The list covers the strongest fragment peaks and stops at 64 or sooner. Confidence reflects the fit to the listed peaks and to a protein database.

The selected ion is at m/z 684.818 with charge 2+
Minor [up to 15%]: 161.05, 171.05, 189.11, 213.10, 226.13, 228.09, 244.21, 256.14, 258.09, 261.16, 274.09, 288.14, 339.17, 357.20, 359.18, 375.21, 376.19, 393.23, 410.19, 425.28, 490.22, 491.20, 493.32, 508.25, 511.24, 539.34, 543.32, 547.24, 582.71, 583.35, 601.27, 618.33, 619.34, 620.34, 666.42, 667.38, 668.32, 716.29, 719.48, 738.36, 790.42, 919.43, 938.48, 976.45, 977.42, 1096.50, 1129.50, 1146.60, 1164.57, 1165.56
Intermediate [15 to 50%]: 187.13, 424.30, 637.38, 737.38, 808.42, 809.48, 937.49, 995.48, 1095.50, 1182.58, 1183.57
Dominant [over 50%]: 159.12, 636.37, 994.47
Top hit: SVSTGEATPDYNK
Est. probability: 0.99
Other possibilities: n/a
Theoretical neutral mass: 1367.6205 Da | Intensity explained: 81% | Bond coverage: 10 of 12 | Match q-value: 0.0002 | Observed mass: 1367.621 Da | Residues whose order the peaks leave open: S1-V2, N12-K13
Interpreted peaks: a2 = 159.12 | b2 = 187.13 | y2-17 = 244.21 | b3-18 = 256.14 | y2 = 261.16 | b3 = 274.09 | b4-18 = 357.20 | b4 = 375.21 | y3 = 424.30 | y3 13C = 425.28 | y4 = 539.34 | b6-18 = 543.32 | y5-18 = 618.33 | y5-17 = 619.34 | y5-17 13C = 620.34 | y5 = 636.37 | y5 13C = 637.38 | y6-18 = 719.48 | y6 = 737.38 | y6 13C = 738.36 | y7-18 = 790.42 | y7 = 808.42 | y7 13C = 809.48 | y8-18 = 919.43 | y8 = 937.49 | y8 13C = 938.48 | y9-18 = 976.45 | y9 = 994.47 | y9 13C = 995.48 | y10 = 1095.50 | y10 13C = 1096.50 | y11-18 = 1164.57 | y11 = 1182.58 | y11 13C = 1183.57

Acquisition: Sample conditions: organism: enrichment culture (Acetobacterium wieringae and Comamonas sp.); material: cells; medium: H2/bicarbonate minimal medium; treatment: no isoprene; time: 10 days. Enzyme used for proteolysis: trypsin. Data were collected with HCD fragmentation on Orbitrap Fusion Lumos. Fragment masses are of low resolution, good to about 0.5 m/z.